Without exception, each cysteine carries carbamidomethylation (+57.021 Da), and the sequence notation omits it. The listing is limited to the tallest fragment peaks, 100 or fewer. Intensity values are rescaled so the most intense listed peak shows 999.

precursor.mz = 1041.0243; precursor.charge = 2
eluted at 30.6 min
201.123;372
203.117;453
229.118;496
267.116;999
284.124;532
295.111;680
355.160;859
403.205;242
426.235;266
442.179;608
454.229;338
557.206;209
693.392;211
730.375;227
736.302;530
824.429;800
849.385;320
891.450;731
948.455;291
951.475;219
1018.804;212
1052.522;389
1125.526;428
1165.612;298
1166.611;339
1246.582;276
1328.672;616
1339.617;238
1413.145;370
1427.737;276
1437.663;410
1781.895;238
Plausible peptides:
1. DLAPGEAVYITEEGQLFTK	99%
Mods: none
Chemical formula: C94H145N21O32
Error: -1.2 ppm
Explained intensity: 46%
Backbone bonds with an ion: 9 of 18
Neutral mass: 2080.034 Da
Annotation:
mz,ion
693.392,y6
951.475,y8
1052.522,y9
1165.612,y10
1328.672,y11
1427.737,y12
1781.895,y16
891.450,y16(2+)
229.118,b2
454.229,b5
201.123,a2
426.235,a5
284.124,int(PGE)
355.160,int(APGE)
1166.611,y10 isotope
Looks chimeric with: M[Oxidation]FFDAELSQMQTHVSDTSVVLSMDNNR (3+), giving b2 295.111, y3 403.205, b3 442.179, b4 557.206, y6 736.302, y7 849.385, y8 948.455, y13 1437.663

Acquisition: Experimental condition: material: biological traces on historical clothing; extract: SDS-PAGE single band, trypsin digest. The peptides come from proteins digested with trypsin. The peptides were measured on Orbitrap Astral.